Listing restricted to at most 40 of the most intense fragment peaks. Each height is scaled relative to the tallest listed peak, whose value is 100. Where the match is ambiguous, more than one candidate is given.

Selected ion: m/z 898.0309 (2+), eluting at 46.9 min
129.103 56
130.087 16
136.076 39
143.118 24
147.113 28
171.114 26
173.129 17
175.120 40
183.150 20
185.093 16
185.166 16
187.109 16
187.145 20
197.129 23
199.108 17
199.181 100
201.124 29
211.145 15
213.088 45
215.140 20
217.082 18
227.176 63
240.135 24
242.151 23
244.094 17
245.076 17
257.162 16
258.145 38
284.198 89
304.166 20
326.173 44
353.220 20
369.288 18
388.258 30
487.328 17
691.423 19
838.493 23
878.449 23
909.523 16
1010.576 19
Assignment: IIGISTSLTAFGFVLQK
Conf.: 0.99
Other candidates: none
Modifications: none; Molecular formula: C85H139N19O23; Theoretical neutral mass: 1794.0291 Da; Precursor error: +10.1 ppm; Intensity explained: 64%; Cleavages seen: 9 of 16; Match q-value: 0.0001; Protein's organism: Cavia porcellus; Neutral mass: 1794.047 Da
Fragment matches: y1-H2O+ (129.10) | y1-NH3+ (130.09) | int IG-CO (143.12) | y1+ (147.11) | int IG (171.11) | int IS-CO (173.13) | int LT-CO (187.15) | int LT-H2O (197.13) | a2+ (199.18) | int IS (201.12) | int LT (215.14) | b2+ (227.18) | int LQ (242.15) | y2-H2O+ (257.16) | y2-NH3+ (258.15) | b3+ (284.20) | int GFV (304.17) | y3+ (388.26) | y4+ (487.33) | y6+ (691.42) | y7+ (838.49) | y8+ (909.52) | y9+ (1010.58)

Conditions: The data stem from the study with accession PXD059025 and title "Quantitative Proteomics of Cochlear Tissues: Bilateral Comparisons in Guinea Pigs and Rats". The study's record names Rattus norvegicus and Cavia porcellus. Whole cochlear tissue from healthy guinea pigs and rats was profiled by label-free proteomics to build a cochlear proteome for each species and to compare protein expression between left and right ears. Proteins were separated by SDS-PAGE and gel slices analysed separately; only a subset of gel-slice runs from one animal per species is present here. The peptides result from digestion with trypsin. Data were collected with HCD fragmentation on Q Exactive.